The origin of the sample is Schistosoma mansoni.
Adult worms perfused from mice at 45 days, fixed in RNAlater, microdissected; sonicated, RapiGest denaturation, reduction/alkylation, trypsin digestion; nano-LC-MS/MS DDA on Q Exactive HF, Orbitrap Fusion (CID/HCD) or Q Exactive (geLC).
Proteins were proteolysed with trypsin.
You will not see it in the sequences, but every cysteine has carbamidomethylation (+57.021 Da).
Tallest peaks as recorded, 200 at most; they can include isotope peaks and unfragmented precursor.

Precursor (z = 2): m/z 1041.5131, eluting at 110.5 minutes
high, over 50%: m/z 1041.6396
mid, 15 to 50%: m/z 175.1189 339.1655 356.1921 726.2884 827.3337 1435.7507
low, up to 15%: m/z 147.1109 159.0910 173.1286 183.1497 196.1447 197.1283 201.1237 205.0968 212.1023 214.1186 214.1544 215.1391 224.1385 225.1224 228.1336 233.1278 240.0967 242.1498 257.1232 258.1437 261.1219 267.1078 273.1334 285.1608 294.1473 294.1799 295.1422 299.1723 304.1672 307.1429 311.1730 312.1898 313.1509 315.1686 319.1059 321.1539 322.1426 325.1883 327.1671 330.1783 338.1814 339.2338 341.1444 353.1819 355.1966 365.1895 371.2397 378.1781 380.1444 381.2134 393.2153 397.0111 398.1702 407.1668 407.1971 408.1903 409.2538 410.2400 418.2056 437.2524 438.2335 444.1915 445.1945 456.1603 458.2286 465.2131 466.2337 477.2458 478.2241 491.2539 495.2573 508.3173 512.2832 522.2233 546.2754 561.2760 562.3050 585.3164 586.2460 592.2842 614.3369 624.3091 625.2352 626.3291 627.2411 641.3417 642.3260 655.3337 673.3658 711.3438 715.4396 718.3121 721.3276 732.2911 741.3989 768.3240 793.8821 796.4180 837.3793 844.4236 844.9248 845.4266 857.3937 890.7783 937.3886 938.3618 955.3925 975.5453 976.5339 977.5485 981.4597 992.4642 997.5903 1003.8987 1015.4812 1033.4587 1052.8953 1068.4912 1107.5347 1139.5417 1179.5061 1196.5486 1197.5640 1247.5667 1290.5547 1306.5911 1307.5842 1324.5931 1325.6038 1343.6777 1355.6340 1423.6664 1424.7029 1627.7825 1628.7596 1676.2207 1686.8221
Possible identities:
1. QLNVGFVQQIQTTCSACK (99%)
Modifications: only the fixed ones
Monoisotopic mass: 2081.0034 Da
Share of listed intensity explained: 45%
Bond coverage: 16 of 17
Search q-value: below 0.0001
Protein's organism: Schistosoma mansoni
Neutral mass: 2081.012 Da
Order not shown by the fragments: Q1-L2
Fragment assignments:
y1 147.1109
y2 307.1429
y3 378.1781
y4 465.2131
y5 625.2352
y6 726.2884
y7 827.3337
y8 955.3925
y9 1068.4912
y10 1196.5486
y11 1324.5931
y12 1423.6664
y14 1627.7825
b2 242.1498
b3 356.1921
b5 512.2832
y8-H2O 937.3886
y8-NH3 938.3618
y10-NH3 1179.5061
y11-H2O 1306.5911
y11-NH3 1307.5842
b2-H2O 224.1385
b2-NH3 225.1224
b3-H2O 338.1814
b3-NH3 339.1655
b4-H2O 437.2524
b4-NH3 438.2335
b5-NH3 495.2573
b6-H2O 641.3417
b6-NH3 642.3260
b7-NH3 741.3989
b15-H2O 1686.8221
a2 214.1544
GF internal 205.0968
NV internal 214.1186
LN internal 228.1336
QQ internal 257.1232
VGF internal 304.1672
CSA internal 319.1059
NVGF internal 418.2056
y11 M+1 1325.6038